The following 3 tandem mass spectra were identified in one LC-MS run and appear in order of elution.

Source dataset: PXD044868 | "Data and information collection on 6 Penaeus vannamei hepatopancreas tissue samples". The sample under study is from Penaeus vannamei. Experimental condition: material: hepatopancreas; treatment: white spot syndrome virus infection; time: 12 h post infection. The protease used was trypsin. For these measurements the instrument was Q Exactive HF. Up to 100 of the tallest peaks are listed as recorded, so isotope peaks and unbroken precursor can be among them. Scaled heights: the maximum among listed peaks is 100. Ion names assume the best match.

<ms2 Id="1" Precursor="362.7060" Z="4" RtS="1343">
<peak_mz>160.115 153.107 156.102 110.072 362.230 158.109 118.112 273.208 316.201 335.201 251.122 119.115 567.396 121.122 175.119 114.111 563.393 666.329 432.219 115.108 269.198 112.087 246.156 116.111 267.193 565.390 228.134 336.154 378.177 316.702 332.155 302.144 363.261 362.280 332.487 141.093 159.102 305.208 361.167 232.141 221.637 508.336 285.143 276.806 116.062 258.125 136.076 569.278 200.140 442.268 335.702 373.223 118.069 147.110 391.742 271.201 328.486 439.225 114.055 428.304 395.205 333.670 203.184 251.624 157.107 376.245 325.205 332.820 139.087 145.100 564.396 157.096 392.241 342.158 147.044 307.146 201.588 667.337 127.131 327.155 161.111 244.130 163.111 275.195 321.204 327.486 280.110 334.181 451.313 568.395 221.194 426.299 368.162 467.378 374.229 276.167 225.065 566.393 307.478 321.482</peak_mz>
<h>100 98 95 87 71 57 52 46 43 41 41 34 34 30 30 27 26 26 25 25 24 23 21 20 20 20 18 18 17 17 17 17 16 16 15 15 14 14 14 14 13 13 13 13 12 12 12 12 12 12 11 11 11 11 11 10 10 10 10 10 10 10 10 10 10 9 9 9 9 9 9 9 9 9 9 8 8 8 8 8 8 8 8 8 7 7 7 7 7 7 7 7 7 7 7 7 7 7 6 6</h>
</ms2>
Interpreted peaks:
| m/z | ion |
|---|---|
| 175.119 | y1 +R |
| 246.156 | y2 +A |
| 432.219 | y4 +GE |
| 569.278 | y5 +H |
| 285.143 | y5^2 |
| 666.329 | y6 +P |
| 333.670 | y6^2 |
| 442.268 | b1 +(+304.21)-H |
| 221.637 | b1^2 |
| 335.201 | b3^2 +LN |
| 391.742 | b4^2 +L |
| 157.107 | y1-H2O |
| 110.072 | imm. H |
| 112.087 | imm. R-NH3 |
| 114.111 | reporter |
| 115.108 | reporter |
| 116.111 | reporter |
| 118.112 | reporter |
| 119.115 | reporter |
| 121.122 | reporter |
| 335.702 | b3^2 isotope |
| 392.241 | b4^2 isotope |
| 667.337 | y6 isotope |
Sequence: (+304.21)-HLNLPHGEAR
Probability correct: 99%
Matched intensity: 29%

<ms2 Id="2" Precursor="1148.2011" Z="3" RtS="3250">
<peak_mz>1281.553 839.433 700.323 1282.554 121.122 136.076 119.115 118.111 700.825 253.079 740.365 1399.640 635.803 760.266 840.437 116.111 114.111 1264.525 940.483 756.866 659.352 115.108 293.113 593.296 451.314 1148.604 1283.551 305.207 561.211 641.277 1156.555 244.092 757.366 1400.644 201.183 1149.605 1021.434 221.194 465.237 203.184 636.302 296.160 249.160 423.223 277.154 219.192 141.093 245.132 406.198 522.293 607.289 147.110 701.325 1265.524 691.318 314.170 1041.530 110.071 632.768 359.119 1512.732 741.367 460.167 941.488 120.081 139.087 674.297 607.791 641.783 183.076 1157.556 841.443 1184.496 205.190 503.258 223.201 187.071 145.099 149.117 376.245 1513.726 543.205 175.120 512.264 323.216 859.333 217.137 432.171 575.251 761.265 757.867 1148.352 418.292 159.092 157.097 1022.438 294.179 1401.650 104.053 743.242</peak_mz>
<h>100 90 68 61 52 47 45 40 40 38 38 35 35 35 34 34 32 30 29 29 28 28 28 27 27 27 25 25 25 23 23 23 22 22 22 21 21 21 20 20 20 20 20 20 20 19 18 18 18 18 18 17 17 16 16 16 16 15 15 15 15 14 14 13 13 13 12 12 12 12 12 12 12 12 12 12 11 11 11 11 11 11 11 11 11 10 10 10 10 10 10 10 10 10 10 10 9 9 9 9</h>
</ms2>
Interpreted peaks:
| m/z | ion |
|---|---|
| 760.266 | y6 |
| 859.333 | y7 +V |
| 1184.496 | y10 +PVE |
| 1281.553 | y11 +P |
| 641.277 | y11^2 |
| 465.237 | b1 +(+304.21)-C(+57.02) |
| 593.296 | b3 +GA |
| 740.365 | b4 +F |
| 839.433 | b5 +V |
| 940.483 | b6 +T |
| 1041.530 | b7 +T |
| 1156.555 | b8 +D |
| 1399.640 | b11 +GGE |
| 1512.732 | b12 +L |
| 244.092 | y2-NH3 |
| 359.119 | y3-NH3 |
| 743.242 | y6-NH3 |
| 1264.525 | y11-NH3 |
| 632.768 | y11-NH3^2 |
| 294.179 | internal PPV |
| 406.198 | internal LYE |
| 423.223 | internal PPVE |
| 522.293 | internal PPVEV |
| 659.352 | internal PPVEVH |
| 104.053 | imm. M |
| 110.071 | imm. H |
| 136.076 | imm. Y |
| 114.111 | reporter |
| 115.108 | reporter |
| 116.111 | reporter |
| 118.111 | reporter |
| 119.115 | reporter |
| 121.122 | reporter |
| 641.783 | y11^2 isotope |
| 741.367 | b4 isotope |
| 761.265 | y6 isotope |
| 840.437 | b5 isotope |
| 841.443 | b5 2nd isotope |
| 941.488 | b6 isotope |
| 1157.556 | b8 isotope |
| 1265.524 | y11-NH3 isotope |
| 1282.554 | y11 isotope |
| 1283.551 | y11 2nd isotope |
| 1400.644 | b11 isotope |
| 1401.650 | b11 2nd isotope |
| 1513.726 | b12 isotope |
Sequence: (+304.21)-C(+57.02)GAFVTTDGGELMLYELPPVEVHSC(+57.02)DQN
Probability correct: 99%
Matched intensity: 55%

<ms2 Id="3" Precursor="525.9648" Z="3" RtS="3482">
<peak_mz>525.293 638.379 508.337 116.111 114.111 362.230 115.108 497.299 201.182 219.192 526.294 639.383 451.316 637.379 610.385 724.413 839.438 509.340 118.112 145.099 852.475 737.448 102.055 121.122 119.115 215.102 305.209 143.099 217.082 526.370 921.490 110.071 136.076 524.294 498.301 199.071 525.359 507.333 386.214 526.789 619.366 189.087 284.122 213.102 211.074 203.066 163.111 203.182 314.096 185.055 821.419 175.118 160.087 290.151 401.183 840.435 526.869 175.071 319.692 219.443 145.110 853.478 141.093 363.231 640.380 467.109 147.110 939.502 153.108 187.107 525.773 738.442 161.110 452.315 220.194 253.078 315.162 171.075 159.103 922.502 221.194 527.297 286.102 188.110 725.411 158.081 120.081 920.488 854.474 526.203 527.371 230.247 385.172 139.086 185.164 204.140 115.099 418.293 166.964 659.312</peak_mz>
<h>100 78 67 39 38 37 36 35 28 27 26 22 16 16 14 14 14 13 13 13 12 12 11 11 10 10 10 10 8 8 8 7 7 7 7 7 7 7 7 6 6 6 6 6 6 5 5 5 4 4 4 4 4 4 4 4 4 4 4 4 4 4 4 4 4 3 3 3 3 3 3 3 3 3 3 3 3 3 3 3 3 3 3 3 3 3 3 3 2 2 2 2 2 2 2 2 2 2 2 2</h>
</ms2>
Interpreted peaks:
| m/z | ion |
|---|---|
| 451.316 | y1 +K(+304.21) |
| 508.337 | y2 +G |
| 637.379 | y3 +E |
| 724.413 | y4 +S |
| 839.438 | y5 +D |
| 362.230 | b1 +(+304.21)-G |
| 638.379 | b3 +YI |
| 737.448 | b4 +V |
| 852.475 | b5 +D |
| 939.502 | b6 +S |
| 619.366 | y3-H2O |
| 821.419 | y5-H2O |
| 920.488 | y6-H2O |
| 921.490 | b6-H2O |
| 497.299 | a2 |
| 610.385 | a3 |
| 175.071 | internal DS-CO |
| 185.055 | internal DS-H2O |
| 187.107 | internal VD-CO |
| 189.087 | internal SE-CO |
| 199.071 | internal SE-H2O |
| 203.066 | internal DS |
| 215.102 | internal VD |
| 217.082 | internal SE |
| 102.055 | imm. E |
| 136.076 | imm. Y |
| 305.209 | whole tag |
| 114.111 | reporter |
| 115.108 | reporter |
| 116.111 | reporter |
| 118.112 | reporter |
| 119.115 | reporter |
| 121.122 | reporter |
| 363.231 | b1 isotope |
| 452.315 | y1 isotope |
| 498.301 | a2 isotope |
| 509.340 | y2 isotope |
| 639.383 | b3 isotope |
| 640.380 | b3 2nd isotope |
| 725.411 | y4 isotope |
| 840.435 | y5 isotope |
| 853.478 | b5 isotope |
| 854.474 | b5 2nd isotope |
| 922.502 | b6-H2O isotope |
Sequence: (+304.21)-GYIVDSEGK(+304.21)
Probability correct: 99%
Matched intensity: 62%